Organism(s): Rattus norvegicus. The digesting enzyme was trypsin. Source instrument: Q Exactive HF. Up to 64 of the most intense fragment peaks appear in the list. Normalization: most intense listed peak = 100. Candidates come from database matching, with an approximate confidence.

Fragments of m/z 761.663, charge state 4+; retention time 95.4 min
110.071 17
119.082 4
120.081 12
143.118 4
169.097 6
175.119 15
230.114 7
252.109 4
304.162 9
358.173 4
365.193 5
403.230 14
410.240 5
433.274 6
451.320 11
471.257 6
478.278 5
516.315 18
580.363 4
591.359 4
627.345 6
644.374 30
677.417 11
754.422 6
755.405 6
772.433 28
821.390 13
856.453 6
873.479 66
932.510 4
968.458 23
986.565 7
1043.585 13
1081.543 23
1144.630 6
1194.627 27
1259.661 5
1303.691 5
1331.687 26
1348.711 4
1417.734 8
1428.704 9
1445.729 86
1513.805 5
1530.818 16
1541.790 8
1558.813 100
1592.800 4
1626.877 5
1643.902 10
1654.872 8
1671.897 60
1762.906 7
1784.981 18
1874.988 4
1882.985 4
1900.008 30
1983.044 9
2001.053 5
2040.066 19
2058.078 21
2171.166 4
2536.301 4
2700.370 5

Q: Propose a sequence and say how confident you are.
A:
1. [+304.2071]-QC[+57.0215]NNFLLHNLILDTGITQQLVER: 0.99

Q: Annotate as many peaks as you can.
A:
1558.813 b10+
1445.729 b9+
873.479 y7+
1671.897 b11+
644.374 y5+
1900.008 b13+
772.433 y6+
1194.627 b7+
1331.687 b8+
968.458 b5+
1081.543 b6+
2058.078 b15+
2040.066 b15-H2O+
1784.981 b12+
516.315 y4+
110.071 imm. H
1530.818 a10+
175.119 y1+
403.230 y3+
821.390 b4+
1043.585 y9+
120.081 imm. F
1643.902 a11+
1983.044 b14-H2O+
304.162 y2+
1428.704 b9-NH3+
1654.872 b11-NH3+
1417.734 a9+
1541.790 b10-NH3+
230.114 TQ internal
986.565 y8+
856.453 y7-NH3+
471.257 ITQQ internal
755.405 y6-NH3+
1144.630 y10+
754.422 y6-H2O+
433.274 b1+
627.345 y5-NH3+
478.278 LLHN internal
1303.691 a8+
1259.661 y11+
2001.053 b14+
365.193 LHN internal
1882.985 b13-NH3+
2171.166 b16+
252.109 HN internal
358.173 TQQ internal

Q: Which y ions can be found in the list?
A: y1, y2, y3, y4, y5, y6, y7, y8, y9, y10 and y11.